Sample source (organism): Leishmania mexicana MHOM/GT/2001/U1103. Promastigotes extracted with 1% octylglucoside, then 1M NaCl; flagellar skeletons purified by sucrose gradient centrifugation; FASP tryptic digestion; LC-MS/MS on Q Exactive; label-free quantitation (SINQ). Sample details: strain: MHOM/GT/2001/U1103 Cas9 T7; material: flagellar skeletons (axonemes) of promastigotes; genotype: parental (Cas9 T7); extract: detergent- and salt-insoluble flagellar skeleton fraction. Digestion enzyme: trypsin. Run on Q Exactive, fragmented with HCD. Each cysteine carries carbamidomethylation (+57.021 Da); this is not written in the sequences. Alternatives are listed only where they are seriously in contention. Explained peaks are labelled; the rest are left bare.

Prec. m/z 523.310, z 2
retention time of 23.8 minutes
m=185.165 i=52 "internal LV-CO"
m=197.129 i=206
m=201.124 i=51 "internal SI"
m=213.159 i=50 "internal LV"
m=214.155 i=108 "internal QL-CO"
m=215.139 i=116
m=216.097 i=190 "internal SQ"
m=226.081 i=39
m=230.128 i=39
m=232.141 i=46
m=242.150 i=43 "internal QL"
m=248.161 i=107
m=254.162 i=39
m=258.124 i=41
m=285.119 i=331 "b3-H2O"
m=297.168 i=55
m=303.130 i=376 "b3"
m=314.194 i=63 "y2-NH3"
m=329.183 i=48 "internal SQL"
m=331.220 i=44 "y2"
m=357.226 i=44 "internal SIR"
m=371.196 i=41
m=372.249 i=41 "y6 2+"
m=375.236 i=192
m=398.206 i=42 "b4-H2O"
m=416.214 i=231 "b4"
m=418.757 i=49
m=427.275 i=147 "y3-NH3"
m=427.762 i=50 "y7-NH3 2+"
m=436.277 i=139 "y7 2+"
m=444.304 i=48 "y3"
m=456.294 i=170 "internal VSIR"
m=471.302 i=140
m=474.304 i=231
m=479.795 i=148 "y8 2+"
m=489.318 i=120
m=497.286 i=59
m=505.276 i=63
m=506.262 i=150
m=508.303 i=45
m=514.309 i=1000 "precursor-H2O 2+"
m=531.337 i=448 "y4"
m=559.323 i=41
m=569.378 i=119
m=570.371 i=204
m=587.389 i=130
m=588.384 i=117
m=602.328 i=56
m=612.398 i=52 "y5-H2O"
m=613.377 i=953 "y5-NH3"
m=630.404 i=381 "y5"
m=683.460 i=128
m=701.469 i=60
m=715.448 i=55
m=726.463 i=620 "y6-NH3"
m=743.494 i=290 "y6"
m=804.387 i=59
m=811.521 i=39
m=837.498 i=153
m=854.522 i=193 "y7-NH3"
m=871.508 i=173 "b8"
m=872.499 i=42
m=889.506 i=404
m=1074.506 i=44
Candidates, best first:
- SSQLVSIRR (confidence 0.99)
PTMs: none
Molecular formula: C43H80N16O14
Calculated monoisotopic mass: 1044.6040 Da
Protein: Uncharacterized protein (LMXM_33_3040, E9B593)
Precursor neutral mass: 1044.605 Da